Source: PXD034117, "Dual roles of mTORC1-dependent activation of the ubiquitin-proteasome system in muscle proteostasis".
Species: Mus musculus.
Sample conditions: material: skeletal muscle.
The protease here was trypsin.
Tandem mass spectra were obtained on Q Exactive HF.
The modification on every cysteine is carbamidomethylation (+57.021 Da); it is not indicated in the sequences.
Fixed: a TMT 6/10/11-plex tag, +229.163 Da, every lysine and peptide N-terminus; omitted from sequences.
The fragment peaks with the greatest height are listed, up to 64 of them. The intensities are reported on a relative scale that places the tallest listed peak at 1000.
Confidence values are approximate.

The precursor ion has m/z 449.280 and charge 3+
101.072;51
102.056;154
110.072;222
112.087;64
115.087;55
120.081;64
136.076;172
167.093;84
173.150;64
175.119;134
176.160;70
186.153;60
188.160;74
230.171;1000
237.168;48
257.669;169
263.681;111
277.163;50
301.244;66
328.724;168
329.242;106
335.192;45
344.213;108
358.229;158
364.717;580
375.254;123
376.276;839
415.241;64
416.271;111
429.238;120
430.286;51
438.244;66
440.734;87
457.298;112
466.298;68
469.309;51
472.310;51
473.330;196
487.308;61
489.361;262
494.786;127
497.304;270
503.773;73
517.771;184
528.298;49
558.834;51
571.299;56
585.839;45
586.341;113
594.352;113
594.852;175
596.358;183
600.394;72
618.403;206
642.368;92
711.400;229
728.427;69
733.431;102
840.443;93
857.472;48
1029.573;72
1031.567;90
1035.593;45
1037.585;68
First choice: QRVDELK
Match probability: 99%
Chemical formula: C53[13C]8H106N14[15N]2O17
Intensity explained: 51%
From protein: Nebulin-related-anchoring protein (Nrap, Q80XB4)
Residues: 717-723
Order taken from the database: none
Peak identities: y1 (376.276) | y2 (489.361) | y3 (618.403) | y4 (733.431) | b1 (358.229) | b2^2+ (257.669) | b4 (728.427) | b4^2+ (364.717) | b5 (857.472) | b5^2+ (429.238) | y3-18 (600.394) | b2-17 (497.304) | b4-17 (711.400) | b5-17 (840.443) | Q immonium (101.072) | E immonium (102.056) | R-17 immonium (112.087) | tag ion (230.171)